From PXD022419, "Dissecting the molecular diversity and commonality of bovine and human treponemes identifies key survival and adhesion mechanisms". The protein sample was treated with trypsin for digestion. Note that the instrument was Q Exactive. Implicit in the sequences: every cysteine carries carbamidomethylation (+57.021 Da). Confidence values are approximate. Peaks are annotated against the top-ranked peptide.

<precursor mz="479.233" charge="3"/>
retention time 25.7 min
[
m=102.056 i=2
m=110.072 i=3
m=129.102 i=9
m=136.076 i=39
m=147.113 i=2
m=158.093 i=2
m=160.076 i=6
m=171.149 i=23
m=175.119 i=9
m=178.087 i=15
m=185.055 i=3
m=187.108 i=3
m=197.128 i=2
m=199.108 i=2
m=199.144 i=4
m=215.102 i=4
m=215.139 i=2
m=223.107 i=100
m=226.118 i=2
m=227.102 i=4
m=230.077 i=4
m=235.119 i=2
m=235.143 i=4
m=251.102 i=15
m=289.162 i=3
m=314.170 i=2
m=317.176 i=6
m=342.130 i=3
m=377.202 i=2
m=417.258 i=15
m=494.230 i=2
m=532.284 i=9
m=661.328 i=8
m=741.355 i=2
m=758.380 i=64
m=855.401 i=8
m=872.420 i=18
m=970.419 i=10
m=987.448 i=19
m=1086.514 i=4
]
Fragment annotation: a_2 (223.107), y_6 (758.380), Y immonium (136.076), int. VV-CO (171.149), y_8 (987.448), y_7 (872.420), b_2 (251.102), y_3 (417.258), y_8-NH3 (970.419), y_1 (175.119), y_4 (532.284), y_5 (661.328), y_7-NH3 (855.401), int. VD (215.102), int. VV (199.144), int. PE (227.102), y_9 (1086.514), int. DN (230.077), y_2 (289.162), int. VD-CO (187.108), int. PED (342.130), E immonium (102.056), y_1-NH3 (158.093), int. VVD (314.170), y_8^2 (494.230), int. PE-CO (199.108), y_6-NH3 (741.355)
Possible sequences:
#1 SYVVDNPEDKNR, near certain, 99%
Modified residues: none
Source protein: Uncharacterized protein (FUT82_07795, A0A0B7GPS7)
Protein positions: 137-148